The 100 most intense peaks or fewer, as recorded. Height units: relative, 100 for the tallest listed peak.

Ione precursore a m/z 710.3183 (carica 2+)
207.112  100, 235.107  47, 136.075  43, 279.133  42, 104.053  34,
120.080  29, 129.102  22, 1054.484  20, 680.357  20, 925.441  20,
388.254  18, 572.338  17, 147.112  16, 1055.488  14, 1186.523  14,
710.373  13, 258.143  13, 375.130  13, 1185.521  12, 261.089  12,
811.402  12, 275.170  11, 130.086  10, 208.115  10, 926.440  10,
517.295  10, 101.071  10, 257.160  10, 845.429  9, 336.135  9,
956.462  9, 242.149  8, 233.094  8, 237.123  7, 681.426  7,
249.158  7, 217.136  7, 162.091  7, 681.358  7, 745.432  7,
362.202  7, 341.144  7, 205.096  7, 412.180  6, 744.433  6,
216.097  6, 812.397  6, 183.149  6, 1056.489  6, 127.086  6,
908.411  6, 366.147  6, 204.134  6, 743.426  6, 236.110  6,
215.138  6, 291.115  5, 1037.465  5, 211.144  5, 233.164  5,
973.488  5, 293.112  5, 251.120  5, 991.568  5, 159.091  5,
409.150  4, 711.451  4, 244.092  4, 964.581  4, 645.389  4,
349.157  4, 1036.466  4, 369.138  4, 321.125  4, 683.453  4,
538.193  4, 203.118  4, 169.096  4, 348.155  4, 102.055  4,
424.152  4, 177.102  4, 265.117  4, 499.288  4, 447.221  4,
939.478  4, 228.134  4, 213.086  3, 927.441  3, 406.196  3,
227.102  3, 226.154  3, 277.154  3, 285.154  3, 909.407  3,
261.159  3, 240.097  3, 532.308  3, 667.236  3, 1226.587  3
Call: SFMENMYELQK (0.99)
Calculated mass: 1418.6210 Da
Precursor error: +0.7 ppm
Share of listed intensity explained: 66%
Source protein: Uncharacterized protein LOC116296688 (LOC116296688, A0A6P8HZ90)
Peak identities: {"207.112": "a2", "235.107": "b2", "136.075": "immonium Y", "104.053": "immonium M", "120.080": "immonium F", "129.102": "y1-18", "1054.484": "y8", "680.357": "y5", "925.441": "y7", "388.254": "y3", "147.112": "y1", "1055.488": "y8 iso1", "1186.523": "y9 iso1", "258.143": "y2-17", "375.130": "MEN internal", "1185.521": "y9", "261.089": "ME internal", "811.402": "y6", "275.170": "y2", "130.086": "y1-17", "208.115": "a2 iso1", "926.440": "y7 iso1", "517.295": "y4", "101.071": "immonium Q", "257.160": "y2-18", "242.149": "LQ internal", "233.094": "ME-28 internal", "681.358": "y5 iso1", "216.097": "EN-28 internal", "1056.489": "y8 iso2", "908.411": "y7-17", "366.147": "b3", "236.110": "b2 iso1", "1037.465": "y8-17", "293.112": "YE internal", "409.150": "NMY internal", "244.092": "EN internal", "1036.466": "y8-18", "538.193": "ENMY internal", "102.055": "immonium E", "424.152": "MYE internal", "265.117": "YE-28 internal", "499.288": "y4-18", "927.441": "y7 iso2", "406.196": "YEL internal", "909.407": "y7-17 iso1"}

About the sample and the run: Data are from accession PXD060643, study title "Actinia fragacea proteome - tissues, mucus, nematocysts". The sample originates from Actinia fragacea. Conditions of this sample: material: nematocysts; extract: SDT buffer protein extract, trypsin digest. Digestion enzyme: trypsin. Acquisition instrument: Q Exactive HF.